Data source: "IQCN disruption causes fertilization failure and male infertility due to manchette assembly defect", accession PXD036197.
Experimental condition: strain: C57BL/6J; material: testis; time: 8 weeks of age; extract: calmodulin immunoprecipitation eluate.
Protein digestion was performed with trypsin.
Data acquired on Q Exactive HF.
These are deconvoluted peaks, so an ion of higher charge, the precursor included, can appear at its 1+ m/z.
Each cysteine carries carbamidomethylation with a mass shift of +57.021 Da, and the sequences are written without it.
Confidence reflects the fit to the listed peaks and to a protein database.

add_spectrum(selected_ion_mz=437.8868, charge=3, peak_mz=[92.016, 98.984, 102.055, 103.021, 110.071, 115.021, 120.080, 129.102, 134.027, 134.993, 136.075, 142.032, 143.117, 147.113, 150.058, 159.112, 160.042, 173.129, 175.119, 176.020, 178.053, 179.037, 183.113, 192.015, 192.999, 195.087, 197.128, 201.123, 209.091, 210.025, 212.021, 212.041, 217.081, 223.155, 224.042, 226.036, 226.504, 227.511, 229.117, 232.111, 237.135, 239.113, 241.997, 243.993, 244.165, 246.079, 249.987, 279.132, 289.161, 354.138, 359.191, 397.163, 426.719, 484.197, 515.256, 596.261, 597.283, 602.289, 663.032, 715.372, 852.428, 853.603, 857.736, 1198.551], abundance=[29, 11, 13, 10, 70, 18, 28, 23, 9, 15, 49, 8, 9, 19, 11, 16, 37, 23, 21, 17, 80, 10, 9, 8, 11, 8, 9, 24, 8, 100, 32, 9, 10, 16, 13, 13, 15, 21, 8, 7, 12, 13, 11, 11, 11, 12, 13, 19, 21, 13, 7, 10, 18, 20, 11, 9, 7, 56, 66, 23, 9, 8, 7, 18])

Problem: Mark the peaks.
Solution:
mz,ion
175.119,y1 +R
289.161,y2 +N
515.256,y4 +PE
602.289,y5 +S
715.372,y6 +I
852.428,y7 +H
426.719,y7++
1198.551,y10 +SCV
201.123,b2 +LS
597.283,b5 +CVH
183.113,b2-H2O
173.129,a2
397.163,int(CVH)
484.197,int(SCVH)
102.055,E immonium
110.071,H immonium

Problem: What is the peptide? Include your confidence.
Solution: LSCVHISPENR, firm, 99%

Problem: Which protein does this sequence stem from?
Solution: Sperm acrosome membrane-associated protein 1 (Spaca1, Q9DA48), residues 146 to 156.

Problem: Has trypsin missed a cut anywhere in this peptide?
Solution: The peptide contains none.

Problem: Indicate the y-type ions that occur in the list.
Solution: y1, y2, y4, y5, y6, y7 and y10.

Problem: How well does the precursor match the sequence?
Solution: The calculated value is m/z 437.8873, and the resulting error is -1.2 ppm.